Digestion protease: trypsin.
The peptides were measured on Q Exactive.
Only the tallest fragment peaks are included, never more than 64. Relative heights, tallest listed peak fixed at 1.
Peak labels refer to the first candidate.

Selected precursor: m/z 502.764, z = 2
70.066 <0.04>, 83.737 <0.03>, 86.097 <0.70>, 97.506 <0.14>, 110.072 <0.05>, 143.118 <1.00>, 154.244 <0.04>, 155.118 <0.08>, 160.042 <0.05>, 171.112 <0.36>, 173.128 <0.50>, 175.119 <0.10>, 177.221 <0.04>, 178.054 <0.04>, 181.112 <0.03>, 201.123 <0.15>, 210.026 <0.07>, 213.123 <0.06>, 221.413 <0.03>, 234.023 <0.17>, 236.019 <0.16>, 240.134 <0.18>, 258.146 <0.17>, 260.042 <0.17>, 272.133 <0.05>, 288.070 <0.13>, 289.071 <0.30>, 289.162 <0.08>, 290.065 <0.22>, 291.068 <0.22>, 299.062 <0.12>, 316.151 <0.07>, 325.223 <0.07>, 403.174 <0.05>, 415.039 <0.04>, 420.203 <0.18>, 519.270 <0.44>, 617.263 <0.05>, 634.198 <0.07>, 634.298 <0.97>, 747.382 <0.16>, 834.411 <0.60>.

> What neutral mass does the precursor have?
Computed: 1003.513 Da. Method: (m/z − 1.00728) × 2.

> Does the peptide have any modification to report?
No modifications to list.

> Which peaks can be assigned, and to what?
175.119  y_1
289.162  y_2
420.203  y_3
519.270  y_4
634.298  y_5
747.382  y_6
834.411  y_7
171.112  b_2
258.146  b_3
272.133  y_2-NH3
403.174  y_3-NH3
240.134  b_3-H2O
143.118  a_2
173.128  int LS-CO
201.123  int LS
316.151  int SID
86.097  L/I immonium

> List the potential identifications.
GLSIDVMNR
Posterior probability: 99%
Next best: n/a

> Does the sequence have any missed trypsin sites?
No, none.

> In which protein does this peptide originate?
Large ribosomal subunit protein mL46 N-terminal domain-containing protein (ECC02_010026, A0A7J6XSA4, Trypanosoma cruzi), residues 167 to 175 (not unique: other genes encoding it, 2).

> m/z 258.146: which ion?
m/z 258.146 is labelled b_3, which refers to the first 3 residues (GLS), charge 1+.